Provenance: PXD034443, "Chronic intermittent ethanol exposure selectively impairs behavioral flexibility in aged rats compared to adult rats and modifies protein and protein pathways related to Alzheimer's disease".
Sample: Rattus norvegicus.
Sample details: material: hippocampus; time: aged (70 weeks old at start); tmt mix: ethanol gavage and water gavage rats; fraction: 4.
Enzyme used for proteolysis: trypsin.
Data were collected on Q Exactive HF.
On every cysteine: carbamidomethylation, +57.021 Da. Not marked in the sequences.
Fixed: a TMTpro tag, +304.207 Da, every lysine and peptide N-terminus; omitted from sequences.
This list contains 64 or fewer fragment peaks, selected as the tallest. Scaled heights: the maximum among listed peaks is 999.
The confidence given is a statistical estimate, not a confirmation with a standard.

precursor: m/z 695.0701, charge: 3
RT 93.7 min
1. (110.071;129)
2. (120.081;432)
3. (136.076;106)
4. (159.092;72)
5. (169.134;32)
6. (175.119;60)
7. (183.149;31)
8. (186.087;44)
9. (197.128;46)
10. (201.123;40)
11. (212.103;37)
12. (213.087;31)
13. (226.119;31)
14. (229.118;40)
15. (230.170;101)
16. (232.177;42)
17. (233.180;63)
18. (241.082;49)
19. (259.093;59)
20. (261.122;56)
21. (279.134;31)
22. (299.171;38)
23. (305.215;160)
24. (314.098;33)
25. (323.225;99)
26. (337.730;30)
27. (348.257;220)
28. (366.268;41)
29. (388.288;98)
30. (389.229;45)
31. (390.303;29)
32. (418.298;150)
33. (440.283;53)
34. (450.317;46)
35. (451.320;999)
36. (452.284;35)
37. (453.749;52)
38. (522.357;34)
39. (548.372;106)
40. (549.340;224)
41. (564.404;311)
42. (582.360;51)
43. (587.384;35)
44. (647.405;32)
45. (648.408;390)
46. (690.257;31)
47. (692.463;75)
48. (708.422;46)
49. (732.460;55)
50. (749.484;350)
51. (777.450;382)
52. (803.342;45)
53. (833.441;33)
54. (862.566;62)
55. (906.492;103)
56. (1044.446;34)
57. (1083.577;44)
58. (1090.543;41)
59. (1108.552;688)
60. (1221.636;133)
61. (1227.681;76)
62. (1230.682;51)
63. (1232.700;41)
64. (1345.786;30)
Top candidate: LMVEESDLLGQLK
How sure: near certain, 99%
Could also be: nothing close
Modified residues: only the fixed ones
Elemental formula: C80[13C]14H161N17[15N]4O28S
Theoretical neutral mass: 2082.1892 Da
Precursor error: -0.3 ppm
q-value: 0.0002
Observed mass: 2082.188 Da
Residues the ladder does not order: S6-D7
Matched peaks: 186.087: internal-GQ, 201.123: internal-VE-CO, 229.118: internal-VE, 241.082: internal-EE-H2O, 259.093: internal-EE, 299.171: internal-LGQ, 305.215: cleaved tag, 390.303: a1, 418.298: b1, 451.320: y1, 549.340: b2, 564.404: y2, 648.408: b3, 692.463: y3, 732.460: y4-NH3, 749.484: y4, 777.450: b4, 862.566: y5, 906.492: b5, 1090.543: b7-H2O, 1108.552: b7, 1221.636: b8